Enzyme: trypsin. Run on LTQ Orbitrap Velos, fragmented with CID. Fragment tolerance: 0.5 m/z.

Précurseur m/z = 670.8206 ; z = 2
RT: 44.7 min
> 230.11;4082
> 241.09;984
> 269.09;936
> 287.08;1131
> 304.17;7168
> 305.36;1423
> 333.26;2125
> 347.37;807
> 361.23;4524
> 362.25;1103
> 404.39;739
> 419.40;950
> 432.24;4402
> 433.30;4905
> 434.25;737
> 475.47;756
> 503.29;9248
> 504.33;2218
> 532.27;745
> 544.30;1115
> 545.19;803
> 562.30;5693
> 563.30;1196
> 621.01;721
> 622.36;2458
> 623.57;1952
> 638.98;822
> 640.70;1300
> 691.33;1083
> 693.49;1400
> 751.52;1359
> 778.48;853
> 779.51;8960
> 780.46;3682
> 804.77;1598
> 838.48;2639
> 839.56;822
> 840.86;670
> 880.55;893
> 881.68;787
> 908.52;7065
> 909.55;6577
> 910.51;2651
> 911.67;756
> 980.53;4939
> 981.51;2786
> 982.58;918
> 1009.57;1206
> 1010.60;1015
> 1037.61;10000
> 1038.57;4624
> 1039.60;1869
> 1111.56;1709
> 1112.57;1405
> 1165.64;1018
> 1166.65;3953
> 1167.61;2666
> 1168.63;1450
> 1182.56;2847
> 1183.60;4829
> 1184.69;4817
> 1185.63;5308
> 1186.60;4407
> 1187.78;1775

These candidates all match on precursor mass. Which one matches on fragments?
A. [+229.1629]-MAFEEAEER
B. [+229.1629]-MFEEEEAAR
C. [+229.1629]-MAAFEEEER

The answer is C. Tally of matched b and y ions: 10 for A, 3 for B and 15 for C.

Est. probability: 99%
Explained peaks:
y2	304.17
a1	333.26
b1	361.23
b1+i	362.25
a2	404.39
b2	432.24
y3	433.30
y3+i	434.25
a3	475.47
b3	503.29
b3+i	504.33
y4-H2O	544.30
y4	562.30
y4+i	563.30
y5	691.33
a5	751.52
b5	779.51
b5+i	780.46
y6	838.48
y6+i	839.56
a6	880.55
b6	908.52
y8	980.53
y8+i	981.51
a7	1009.57
b7	1037.61
b7+i	1038.57
b8	1166.65
b8+i	1167.61